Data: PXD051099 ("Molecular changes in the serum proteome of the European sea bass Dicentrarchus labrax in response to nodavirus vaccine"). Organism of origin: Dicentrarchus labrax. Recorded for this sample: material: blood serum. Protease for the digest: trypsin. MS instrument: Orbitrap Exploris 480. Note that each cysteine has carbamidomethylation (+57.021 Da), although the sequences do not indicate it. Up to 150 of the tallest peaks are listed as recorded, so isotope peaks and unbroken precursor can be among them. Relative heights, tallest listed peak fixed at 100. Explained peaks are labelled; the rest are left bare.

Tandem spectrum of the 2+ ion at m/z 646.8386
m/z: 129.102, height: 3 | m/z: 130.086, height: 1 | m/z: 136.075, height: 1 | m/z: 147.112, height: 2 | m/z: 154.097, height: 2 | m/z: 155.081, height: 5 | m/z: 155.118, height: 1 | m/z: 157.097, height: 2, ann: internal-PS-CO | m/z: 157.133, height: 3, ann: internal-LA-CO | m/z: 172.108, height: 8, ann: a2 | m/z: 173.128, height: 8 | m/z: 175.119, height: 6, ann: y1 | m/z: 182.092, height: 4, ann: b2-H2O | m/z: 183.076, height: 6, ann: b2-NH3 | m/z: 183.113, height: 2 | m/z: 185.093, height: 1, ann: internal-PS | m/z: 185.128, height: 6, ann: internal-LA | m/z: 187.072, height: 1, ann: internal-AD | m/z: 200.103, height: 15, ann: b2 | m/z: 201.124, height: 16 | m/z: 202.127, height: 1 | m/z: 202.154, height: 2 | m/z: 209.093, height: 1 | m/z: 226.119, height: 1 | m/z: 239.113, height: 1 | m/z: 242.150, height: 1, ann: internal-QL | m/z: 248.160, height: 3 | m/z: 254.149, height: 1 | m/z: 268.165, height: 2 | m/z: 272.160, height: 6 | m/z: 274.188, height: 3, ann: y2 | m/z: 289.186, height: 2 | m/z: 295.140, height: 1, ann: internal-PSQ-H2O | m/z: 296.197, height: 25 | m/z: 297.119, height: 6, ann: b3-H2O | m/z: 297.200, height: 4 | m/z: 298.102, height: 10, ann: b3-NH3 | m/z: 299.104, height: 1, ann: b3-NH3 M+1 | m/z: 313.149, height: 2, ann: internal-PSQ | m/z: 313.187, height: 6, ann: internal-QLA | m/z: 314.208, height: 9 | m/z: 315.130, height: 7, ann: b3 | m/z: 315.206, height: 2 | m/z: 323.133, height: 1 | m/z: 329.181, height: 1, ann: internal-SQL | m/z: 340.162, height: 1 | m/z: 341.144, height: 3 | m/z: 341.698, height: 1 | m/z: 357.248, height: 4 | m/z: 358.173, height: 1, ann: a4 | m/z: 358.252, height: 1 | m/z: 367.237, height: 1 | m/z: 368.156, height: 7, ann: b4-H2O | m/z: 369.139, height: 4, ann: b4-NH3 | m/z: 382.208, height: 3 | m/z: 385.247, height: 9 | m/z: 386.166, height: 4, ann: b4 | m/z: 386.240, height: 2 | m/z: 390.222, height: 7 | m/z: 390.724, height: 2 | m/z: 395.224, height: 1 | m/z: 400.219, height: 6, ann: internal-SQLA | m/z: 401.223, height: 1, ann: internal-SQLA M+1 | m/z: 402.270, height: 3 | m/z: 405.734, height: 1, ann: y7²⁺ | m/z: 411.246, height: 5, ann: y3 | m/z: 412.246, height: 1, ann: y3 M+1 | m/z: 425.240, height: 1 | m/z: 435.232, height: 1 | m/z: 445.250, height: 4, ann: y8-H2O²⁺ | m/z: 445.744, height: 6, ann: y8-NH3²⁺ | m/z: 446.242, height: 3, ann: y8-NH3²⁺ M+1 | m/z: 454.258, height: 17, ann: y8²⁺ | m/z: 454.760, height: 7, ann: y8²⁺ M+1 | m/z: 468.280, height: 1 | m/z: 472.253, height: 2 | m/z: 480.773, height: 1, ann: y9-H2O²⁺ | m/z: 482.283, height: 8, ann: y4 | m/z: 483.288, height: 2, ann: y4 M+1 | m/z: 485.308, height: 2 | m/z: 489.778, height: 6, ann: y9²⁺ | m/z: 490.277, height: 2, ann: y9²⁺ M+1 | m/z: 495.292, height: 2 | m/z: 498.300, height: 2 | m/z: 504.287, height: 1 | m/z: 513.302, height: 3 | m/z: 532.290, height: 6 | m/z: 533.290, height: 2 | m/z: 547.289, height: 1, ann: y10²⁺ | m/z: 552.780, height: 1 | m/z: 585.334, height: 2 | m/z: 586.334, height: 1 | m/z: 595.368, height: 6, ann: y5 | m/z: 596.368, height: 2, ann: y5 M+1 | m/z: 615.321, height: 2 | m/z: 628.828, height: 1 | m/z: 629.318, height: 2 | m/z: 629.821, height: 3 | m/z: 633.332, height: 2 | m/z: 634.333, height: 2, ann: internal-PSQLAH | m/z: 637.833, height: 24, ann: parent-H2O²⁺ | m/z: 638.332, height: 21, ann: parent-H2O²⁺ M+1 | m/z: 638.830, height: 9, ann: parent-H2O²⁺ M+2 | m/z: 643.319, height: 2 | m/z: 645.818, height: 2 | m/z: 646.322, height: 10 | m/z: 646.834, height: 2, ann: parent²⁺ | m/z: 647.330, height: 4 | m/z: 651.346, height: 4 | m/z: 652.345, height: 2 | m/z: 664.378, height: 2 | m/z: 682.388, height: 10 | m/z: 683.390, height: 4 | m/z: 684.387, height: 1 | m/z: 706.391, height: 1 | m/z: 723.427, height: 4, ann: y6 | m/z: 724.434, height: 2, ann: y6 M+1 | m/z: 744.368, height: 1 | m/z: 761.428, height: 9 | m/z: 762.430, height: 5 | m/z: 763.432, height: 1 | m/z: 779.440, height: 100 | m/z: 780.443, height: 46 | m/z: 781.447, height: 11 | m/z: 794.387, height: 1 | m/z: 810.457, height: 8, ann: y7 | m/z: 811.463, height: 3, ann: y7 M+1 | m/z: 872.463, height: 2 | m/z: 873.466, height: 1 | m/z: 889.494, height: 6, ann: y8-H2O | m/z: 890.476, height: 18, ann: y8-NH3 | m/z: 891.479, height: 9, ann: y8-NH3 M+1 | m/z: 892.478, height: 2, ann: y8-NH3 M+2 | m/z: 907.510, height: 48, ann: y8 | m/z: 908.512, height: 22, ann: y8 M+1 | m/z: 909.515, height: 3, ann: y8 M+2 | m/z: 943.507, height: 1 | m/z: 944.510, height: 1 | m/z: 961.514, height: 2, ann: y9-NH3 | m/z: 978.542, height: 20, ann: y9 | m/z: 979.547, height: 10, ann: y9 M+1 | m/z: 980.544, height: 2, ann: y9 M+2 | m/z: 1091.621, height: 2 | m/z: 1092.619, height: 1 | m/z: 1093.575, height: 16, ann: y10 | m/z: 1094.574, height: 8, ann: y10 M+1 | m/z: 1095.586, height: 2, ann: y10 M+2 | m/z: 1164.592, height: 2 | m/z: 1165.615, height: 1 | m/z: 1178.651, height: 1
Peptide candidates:
* QADAPSQLAHVR, probability 0.99
Elemental formula: C54H89N19O18
Theoretical neutral mass: 1291.6633 Da
Error: -0.5 ppm
Bond coverage: 10 of 11
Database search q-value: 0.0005
From protein: Apolipoprotein A-I (LOC127362115, A0A8P4GDQ8)
Position in protein: 22-33
Species: Dicentrarchus labrax
Precursor neutral mass: 1291.663 Da
Cleavage: one end was not made by the enzyme
Order not fixed by the main ion series: Q1-A2